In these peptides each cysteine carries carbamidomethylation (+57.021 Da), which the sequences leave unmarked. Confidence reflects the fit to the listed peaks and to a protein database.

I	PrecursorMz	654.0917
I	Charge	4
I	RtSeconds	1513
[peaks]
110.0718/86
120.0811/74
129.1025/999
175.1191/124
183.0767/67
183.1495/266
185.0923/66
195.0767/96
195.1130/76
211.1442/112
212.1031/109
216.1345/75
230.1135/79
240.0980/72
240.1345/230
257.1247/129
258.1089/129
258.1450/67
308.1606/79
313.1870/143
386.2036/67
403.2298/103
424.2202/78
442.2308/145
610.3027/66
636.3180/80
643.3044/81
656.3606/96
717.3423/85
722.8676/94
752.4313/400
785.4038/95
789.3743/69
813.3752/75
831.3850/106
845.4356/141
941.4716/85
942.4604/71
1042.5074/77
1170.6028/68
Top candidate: VELQTRADGAQCADLVLLQELDR (confidence 0.60)
Peaks accounted for: 175.1191: y1; 386.2036: y3-NH3; 403.2298: y3; 643.3044: y5-NH3; 722.8676: y12^2

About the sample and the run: Taxon: Mus musculus. Recorded for this sample: strain: C57BL/6J; material: isolated lung alveolar type 2 cells; genotype: wild type (WT/CreERT). Peptides were produced with trypsin as the protease. Spectra were recorded on Q Exactive HF using HCD fragmentation.